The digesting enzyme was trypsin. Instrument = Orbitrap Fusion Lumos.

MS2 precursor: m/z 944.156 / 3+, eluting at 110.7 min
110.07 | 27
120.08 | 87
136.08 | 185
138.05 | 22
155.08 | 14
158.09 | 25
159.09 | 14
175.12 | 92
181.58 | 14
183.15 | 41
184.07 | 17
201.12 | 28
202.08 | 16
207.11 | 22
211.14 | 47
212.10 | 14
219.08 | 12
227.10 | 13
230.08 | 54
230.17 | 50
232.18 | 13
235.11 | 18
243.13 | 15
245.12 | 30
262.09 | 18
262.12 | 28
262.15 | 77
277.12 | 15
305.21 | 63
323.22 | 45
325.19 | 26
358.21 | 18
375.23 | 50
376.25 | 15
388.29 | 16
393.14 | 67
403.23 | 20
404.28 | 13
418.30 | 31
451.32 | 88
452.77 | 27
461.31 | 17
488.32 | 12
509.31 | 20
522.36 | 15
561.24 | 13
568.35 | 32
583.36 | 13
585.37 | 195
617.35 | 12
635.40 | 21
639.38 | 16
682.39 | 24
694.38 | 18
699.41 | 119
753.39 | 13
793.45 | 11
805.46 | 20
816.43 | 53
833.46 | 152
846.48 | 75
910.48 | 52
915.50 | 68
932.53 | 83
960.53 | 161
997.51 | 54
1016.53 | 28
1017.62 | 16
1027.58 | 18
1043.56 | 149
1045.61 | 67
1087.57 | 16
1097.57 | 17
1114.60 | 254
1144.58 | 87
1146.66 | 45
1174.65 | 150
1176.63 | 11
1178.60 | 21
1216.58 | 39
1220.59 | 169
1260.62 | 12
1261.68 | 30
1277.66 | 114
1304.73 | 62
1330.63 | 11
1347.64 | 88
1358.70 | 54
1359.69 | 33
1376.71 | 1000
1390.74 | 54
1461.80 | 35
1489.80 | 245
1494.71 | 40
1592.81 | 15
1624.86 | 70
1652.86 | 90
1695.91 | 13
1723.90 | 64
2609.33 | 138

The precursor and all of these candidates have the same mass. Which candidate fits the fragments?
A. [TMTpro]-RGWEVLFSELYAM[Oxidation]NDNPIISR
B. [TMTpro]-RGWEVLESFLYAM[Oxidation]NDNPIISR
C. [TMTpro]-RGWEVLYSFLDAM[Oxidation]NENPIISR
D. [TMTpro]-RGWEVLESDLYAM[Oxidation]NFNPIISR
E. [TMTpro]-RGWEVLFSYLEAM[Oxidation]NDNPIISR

[TMTpro]-RGWEVLESDLYAM[Oxidation]NFNPIISR, candidate D. For the b and y ions, the match counts are 10 for A, 12 for B, 10 for C, 19 for D and 10 for E.

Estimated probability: 99%
Assignments: 1376.71 -> b9, 1114.60 -> y10-CH4SO, 1489.80 -> b10, 585.37 -> y5, 136.08 -> Imm-Y, 960.53 -> y8, 833.46 -> b4, 1174.65 -> b7, 1043.56 -> y9-CH4SO, 699.41 -> y6, 1277.66 -> y11-CH4SO, 175.12 -> y1, 1652.86 -> b11, 120.08 -> Imm-F, 932.53 -> b5, 262.15 -> y2, 846.48 -> y7, 1624.86 -> a11, 915.50 -> b5-NH3, 1045.61 -> b6, 1723.90 -> b12, 305.21 -> tag ion, 1358.70 -> b9-H2O, 1390.74 -> y12-CH4SO, 816.43 -> b4-NH3, 375.23 -> y3, 211.14 -> int(PI), 1146.66 -> a7, 183.15 -> int(PI-CO), 1461.80 -> a10, 1359.69 -> b9-NH3, 568.35 -> y5-NH3, 1261.68 -> b8, 245.12 -> y2-NH3, 201.12 -> int(IS), 262.12 -> int(NF), 325.19 -> int(NPI), 158.09 -> y1-NH3, 682.39 -> y6-NH3, 207.11 -> int(YA-CO), 1178.60 -> y10, 805.46 -> a4, 235.11 -> int(YA), 358.21 -> y3-NH3, 262.09 -> int(M[Oxidation]N), 461.31 -> b1, 1017.62 -> a6, 1592.81 -> y14-CH4SO, 243.13 -> int(LE), 159.09 -> Imm-W, 212.10 -> int(NP), 1695.91 -> a12, 488.32 -> y4, 219.08 -> int(AM[Oxidation])